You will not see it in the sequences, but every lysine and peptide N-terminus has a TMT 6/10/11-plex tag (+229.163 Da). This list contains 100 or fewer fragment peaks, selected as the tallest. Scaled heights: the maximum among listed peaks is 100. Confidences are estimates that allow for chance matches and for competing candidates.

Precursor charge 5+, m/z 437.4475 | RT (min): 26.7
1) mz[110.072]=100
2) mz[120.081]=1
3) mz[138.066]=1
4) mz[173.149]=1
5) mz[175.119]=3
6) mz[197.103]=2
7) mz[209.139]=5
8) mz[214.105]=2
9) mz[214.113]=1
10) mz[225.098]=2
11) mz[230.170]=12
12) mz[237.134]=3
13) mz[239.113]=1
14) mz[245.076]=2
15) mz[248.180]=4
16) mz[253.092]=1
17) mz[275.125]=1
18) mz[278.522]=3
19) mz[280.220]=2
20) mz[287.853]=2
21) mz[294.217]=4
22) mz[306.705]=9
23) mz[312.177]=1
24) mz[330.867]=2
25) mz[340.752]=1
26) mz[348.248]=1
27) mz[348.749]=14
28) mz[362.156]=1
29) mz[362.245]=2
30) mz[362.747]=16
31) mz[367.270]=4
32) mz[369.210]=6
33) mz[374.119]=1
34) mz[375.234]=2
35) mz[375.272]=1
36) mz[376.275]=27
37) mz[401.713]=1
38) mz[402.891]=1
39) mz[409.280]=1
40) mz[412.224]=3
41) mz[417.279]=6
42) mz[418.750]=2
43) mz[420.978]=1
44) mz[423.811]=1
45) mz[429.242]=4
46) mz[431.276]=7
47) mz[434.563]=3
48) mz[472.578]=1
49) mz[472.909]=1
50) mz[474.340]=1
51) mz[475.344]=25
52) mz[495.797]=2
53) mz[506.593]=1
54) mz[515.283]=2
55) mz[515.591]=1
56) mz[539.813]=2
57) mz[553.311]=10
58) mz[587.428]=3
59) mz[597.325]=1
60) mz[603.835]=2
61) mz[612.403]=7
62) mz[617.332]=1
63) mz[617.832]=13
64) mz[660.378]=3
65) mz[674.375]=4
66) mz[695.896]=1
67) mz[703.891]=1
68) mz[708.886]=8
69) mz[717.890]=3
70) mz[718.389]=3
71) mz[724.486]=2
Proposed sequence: KHHEDEISHHVK
Est. probability: 99%
Chemical formula: C88[13C]12H158N25[15N]3O26
Calculated mass: 2182.2216 Da
Explained intensity: 78%
Backbone bonds with an ion: 11 of 11
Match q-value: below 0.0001
From protein: ATPase inhibitor, mitochondrial (ATP5IF1, F6ZXT0)
Organism: Equus caballus
Order not shown by the fragments: none
Marked peaks:
immonium H	110.07
int SH-CO	197.10
int HV-CO	209.14
int SH	225.10
tag ion	230.17
int HV	237.13
int ED	245.08
int HH	275.13
b3 3+	287.85
b1 2+	294.22
y3 2+	306.71
b4 3+	330.87
int SHH	362.16
b2 2+	362.75
b5 3+	369.21
int EDE	374.12
y4 2+	375.23
y1	376.28
b6 3+	412.22
y5 2+	418.75
b3 2+	431.28
y2	475.34
b4 2+	495.80
y7 2+	539.81
b5 2+	553.31
b1	587.43
y8 2+	597.33
y3	612.40
b6 2+	617.83
b7 2+	674.38
b8-H2O 2+	708.89
b8 2+	717.89
b8 2+ isotope	718.39
b2	724.49

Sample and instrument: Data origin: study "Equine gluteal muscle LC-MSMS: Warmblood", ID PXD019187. This sample is of Equus caballus origin. The sample: strain: Warmblood; material: gluteus medius muscle; mixed groups: myofibrillar myopathy and control horses in one TMT10 set; extract: RIPA buffer protein extract, tryptic peptides. enzyme=trypsin. What were the spectra measured on? Q Exactive HF.